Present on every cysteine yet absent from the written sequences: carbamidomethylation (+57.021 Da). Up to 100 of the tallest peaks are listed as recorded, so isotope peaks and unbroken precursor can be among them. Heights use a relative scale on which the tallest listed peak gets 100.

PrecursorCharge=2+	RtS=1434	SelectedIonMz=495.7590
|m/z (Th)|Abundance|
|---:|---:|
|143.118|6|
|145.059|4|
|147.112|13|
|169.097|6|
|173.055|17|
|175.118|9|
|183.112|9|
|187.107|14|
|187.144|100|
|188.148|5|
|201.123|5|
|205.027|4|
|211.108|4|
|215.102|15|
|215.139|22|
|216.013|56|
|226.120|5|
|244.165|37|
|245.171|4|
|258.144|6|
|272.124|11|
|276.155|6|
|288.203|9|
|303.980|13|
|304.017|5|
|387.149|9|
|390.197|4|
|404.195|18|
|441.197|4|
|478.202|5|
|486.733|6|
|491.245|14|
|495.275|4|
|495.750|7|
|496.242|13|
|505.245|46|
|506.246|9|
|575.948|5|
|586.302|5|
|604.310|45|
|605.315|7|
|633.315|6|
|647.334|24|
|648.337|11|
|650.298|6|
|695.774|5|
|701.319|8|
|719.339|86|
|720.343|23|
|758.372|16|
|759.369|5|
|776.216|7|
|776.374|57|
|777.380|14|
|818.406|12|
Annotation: y1 at 147.112; y2 at 276.155; y3 at 390.197; y4 at 491.245; y6 at 647.334; y7 at 776.374; b2 at 215.139; y2-H2O at 258.144; y7-H2O at 758.372; a2 at 187.144; a2 iso1 at 188.148; y6 iso1 at 648.337; y7-H2O iso1 at 759.369; y7 iso1 at 777.380
Top candidate: TLEGVTNEK, probability 99%
Calculated mass: 989.5029 Da; Mass error: +0.5 ppm; Explained intensity: 34%; Species: Bos taurus; Stretches of unproven order: T1-L2, G4-V5
Another precursor seems to contribute: GDVDVTCPK, 2+, precursor 495.73. Ions: b2 at 173.055; y2 at 244.165; b3 at 272.124; b4 at 387.149; y3 at 404.195; y4 at 505.245; y5 at 604.310; y6 at 719.339; y7 at 818.406

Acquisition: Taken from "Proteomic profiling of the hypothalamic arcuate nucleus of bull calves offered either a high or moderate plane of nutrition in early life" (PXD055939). Species: Bos taurus. The study asks how a high versus moderate plane of nutrition from 2 to 12 weeks of age affects the proteome of the hypothalamic arcuate nucleus in dairy bull calves, in the context of earlier reproductive development. Arcuate nucleus tissue was collected at 12 weeks of age from calves in both diet groups and analysed by label-free proteomics, alongside miRNA and mRNA sequencing. The sample: material: hypothalamic arcuate nucleus. The protease here was trypsin. Instrument: Q Exactive HF, HCD.